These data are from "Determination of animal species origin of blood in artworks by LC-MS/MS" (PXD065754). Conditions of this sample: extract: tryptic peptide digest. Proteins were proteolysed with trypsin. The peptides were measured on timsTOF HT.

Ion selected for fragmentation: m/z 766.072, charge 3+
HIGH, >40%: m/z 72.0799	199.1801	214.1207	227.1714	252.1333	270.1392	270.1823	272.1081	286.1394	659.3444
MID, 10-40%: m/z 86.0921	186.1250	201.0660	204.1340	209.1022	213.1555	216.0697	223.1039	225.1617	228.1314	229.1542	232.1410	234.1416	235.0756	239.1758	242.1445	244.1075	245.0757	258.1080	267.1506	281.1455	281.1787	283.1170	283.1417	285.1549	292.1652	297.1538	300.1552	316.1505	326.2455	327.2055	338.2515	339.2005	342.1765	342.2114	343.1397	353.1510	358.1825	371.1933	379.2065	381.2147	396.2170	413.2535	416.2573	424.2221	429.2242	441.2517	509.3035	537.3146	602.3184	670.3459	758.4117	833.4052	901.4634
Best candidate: (cam)-GLVNGLWGKVNVDEVGGEALGR - very low
Explained peaks: 659.3444 -> y7+; 72.0799 -> imm V; 416.2573 -> y4+; 424.2221 -> b4-NH3+; 232.1410 -> y2+; 602.3184 -> y6+; 758.4117 -> y8+; 228.1314 -> b2+; 371.1933 -> y8-NH3++; 441.2517 -> b4+; 327.2055 -> b3+